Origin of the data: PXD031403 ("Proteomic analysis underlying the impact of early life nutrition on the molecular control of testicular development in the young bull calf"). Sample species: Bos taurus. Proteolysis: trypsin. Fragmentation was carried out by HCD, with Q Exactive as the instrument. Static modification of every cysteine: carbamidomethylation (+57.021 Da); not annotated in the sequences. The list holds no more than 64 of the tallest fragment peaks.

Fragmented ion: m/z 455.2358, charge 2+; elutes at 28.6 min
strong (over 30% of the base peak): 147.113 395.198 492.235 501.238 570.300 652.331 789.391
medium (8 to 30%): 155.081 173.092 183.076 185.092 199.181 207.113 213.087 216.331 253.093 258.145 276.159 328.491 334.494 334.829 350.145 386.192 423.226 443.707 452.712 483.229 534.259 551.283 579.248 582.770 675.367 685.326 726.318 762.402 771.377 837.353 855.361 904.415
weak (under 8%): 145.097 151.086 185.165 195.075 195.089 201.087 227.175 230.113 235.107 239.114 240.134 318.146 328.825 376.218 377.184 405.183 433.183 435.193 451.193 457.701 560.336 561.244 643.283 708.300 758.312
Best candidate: FSDAIQTK (90%)
Modified residues: none; Calculated mass: 908.4603 Da; Error: -3.6 ppm; Intensity explained: 11%; Protein match: Golgin B1 (GOLGB1, A0AAA9SMB5); Protein positions: 2225-2232; Species: Bos taurus; Residues the ladder does not order: A4-I5, Q6-T7
Explained peaks: y1 = 147.113 | y3 = 376.218 | y5 = 560.336 | y6 = 675.367 | y7 = 762.402 | b2 = 235.107 | b5 = 534.259 | a2 = 207.113